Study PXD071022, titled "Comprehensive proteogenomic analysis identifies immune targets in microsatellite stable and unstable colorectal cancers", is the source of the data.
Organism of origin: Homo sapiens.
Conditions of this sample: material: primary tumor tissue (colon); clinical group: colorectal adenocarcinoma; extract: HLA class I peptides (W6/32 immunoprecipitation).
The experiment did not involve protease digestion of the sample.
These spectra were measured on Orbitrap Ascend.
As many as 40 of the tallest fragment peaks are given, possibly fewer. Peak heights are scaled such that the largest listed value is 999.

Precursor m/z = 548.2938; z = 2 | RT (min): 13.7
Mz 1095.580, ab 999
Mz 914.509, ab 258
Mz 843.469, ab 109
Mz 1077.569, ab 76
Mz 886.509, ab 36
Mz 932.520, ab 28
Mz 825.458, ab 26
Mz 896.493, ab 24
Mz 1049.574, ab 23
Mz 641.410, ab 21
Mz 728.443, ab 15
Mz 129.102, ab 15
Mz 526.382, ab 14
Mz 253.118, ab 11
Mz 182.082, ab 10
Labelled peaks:
- 182.08: y(1)
- 253.12: y(2)
- 526.38: b(4)
- 641.41: b(5)
- 728.44: b(6)
- 843.47: b(7)
- 914.51: b(8)
- 825.46: b(7)-H2O
- 896.49: b(8)-H2O
- 886.51: a(8)
- 1095.58: p
Plausible peptides:
1. RKIKDSDAY [0.99]
Monoisotopic mass: 1094.5720 Da
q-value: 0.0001
Organism: Homo sapiens